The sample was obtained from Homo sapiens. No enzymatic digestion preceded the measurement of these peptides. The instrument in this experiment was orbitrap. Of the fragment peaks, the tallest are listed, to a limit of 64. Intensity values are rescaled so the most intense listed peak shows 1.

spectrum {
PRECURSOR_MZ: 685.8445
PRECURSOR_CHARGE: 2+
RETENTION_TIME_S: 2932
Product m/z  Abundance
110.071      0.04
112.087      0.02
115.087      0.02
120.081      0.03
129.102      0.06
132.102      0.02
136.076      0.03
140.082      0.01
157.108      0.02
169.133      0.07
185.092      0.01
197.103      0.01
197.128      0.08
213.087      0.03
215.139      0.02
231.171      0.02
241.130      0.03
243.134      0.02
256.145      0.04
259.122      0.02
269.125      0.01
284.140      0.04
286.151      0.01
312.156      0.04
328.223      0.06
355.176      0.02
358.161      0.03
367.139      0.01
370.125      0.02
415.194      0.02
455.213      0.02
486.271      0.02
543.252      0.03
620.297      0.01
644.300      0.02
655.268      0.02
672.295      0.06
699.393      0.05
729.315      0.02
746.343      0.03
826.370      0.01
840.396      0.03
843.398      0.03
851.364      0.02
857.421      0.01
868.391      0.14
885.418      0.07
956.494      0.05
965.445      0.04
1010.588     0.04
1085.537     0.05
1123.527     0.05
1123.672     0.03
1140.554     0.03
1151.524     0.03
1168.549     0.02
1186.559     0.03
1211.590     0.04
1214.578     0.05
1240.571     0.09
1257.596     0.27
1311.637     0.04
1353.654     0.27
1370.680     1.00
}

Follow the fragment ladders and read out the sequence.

The precursor at m/z 685.8445 with charge 2+ has a neutral mass of 1369.674 Da.

With water plus a proton (19.018) as the starting point, the y ladder from the C-terminus reads:
y1 132.102: +113.084 = L/I
y? 486.271: +354.169 = a gap (residues unknown)
y? 699.393: +213.122 = a gap, perhaps G + R, or N + V
y? 956.494: +257.101 = a gap, perhaps A + W, or E + Q
y? 1085.537: +129.043 = E
y? 1214.578: +129.041 = E
From: last y ion; to: whole peptide (MH+); difference: 156.10 = R

b series, reading in from the N-terminus, initial value a proton (1.007):
b2 286.151: +285.144 = a gap, perhaps E + R, or V + W
b3 415.194: +129.043 = E
b? 543.252: +128.058 = a gap, perhaps Q, or A + G
b? 672.295: +129.043 = E
b? 729.315: +57.020 = G
b? 885.418: +156.103 = R
b? 1168.549: +283.131 = a gap, perhaps P + W
The whole peptide (MH+ - H2O) lies 184.12 above the last b ion, matching a gap, perhaps A + L/I

Between the cleavages of b 1168.549 and y 132.102, by the precursor mass: 71.04 = A

Combined: REE(128.058 Da)EGR(283.131 Da)AL. These steps give only the mass of each gap. Leu and Ile weigh the same, so both are written L.

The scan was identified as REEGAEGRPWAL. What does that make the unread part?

128.058 = GA (calculated 128.059)
283.131 = PW (calculated 283.132)
Its calculated mass is 1369.674 Da, and the precursor gives 1369.674.

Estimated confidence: 0.99
Fragment annotation:
- 132.102: y1
- 486.271: y4
- 699.393: y6
- 956.494: y9
- 1085.537: y10
- 1214.578: y11
- 286.151: b2
- 415.194: b3
- 543.252: b5
- 672.295: b6
- 729.315: b7
- 885.418: b8
- 1168.549: b10
- 620.297: b11(2+)
- 269.125: b2-NH3
- 655.268: b6-NH3
- 868.391: b8-NH3
- 965.445: b9-NH3
- 1151.524: b10-NH3
- 644.300: a6
- 857.421: a8
- 1140.554: a10
- 1370.680: precursor
- 112.087: immonium R-NH3